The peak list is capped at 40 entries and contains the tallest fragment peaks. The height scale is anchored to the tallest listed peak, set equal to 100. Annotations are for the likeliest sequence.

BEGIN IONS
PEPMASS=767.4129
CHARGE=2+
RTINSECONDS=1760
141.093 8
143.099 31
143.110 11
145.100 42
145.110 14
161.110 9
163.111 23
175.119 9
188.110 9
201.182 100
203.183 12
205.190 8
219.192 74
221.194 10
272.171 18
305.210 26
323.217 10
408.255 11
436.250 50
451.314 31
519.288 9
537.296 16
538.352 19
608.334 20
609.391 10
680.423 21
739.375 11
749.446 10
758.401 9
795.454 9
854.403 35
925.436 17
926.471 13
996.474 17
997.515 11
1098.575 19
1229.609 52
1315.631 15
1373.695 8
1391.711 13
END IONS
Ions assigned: y1 (451.314), y2 (538.352), y3 (609.391), y4 (680.423), y5 (795.454), y7 (997.515), y8 (1098.575), b1 (436.250), b2 (537.296), b3 (608.334), b4 (739.375), b5 (854.403), b6 (925.436), b7 (996.474), b2-H2O (519.288), a1 (408.255), precursor-H2O++ (758.401), intact tag (305.210)
Candidate: (+304.21)-MTAMDAASK(+304.21) (0.99)
Precursor mass error: -2.6 ppm
Intensity explained: 40%
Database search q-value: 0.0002
Measured neutral mass: 1532.811 Da
Residues the ladder does not order: none

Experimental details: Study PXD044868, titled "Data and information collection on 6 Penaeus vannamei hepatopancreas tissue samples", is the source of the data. Sample from Penaeus vannamei. Sample details: material: hepatopancreas; treatment: white spot syndrome virus infection; time: 12 h post infection. enzyme=trypsin. Instrument for these spectra: Q Exactive HF.